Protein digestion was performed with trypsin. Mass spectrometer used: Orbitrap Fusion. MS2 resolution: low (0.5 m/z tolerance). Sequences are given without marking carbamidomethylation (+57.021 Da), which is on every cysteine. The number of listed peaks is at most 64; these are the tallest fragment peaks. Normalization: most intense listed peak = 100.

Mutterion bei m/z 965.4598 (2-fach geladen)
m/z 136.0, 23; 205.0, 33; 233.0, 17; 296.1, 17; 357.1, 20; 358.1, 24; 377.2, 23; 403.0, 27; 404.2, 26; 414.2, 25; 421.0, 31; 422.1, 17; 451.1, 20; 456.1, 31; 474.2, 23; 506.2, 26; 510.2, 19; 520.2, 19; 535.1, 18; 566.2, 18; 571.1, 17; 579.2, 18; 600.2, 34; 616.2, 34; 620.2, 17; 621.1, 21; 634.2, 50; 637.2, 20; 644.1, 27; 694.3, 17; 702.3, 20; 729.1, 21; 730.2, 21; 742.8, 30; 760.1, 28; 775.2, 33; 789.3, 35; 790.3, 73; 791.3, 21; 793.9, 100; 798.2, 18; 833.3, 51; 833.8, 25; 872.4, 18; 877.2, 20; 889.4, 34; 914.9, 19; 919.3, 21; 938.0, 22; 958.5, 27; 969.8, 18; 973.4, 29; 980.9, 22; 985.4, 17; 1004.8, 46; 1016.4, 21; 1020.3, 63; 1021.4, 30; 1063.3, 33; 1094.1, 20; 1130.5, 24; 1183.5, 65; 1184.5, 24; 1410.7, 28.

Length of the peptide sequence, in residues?
17 residues.

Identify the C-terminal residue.
Residue: lysine (K).

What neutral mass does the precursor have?
Result 1928.905 Da; calc: (m/z − 1.00728) × 2.

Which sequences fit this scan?
M(ox)GTDVNIYMVGVQEMVK, 0.99

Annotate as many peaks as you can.
377.2 is y3, 506.2 is y4, 634.2 is y5, 790.3 is y7, 889.4 is y8, 1020.3 is y9, 1183.5 is y10, 1410.7 is y12, 205.0 is b2, 421.0 is b4, 520.2 is b5, 872.4 is y8-17, 403.0 is b4-18, 616.2 is b6-18, 136.0 is immonium Y, 791.3 is y7 M+1, 1021.4 is y9 M+1, 1184.5 is y10 M+1

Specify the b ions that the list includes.
b2, b4 and b5.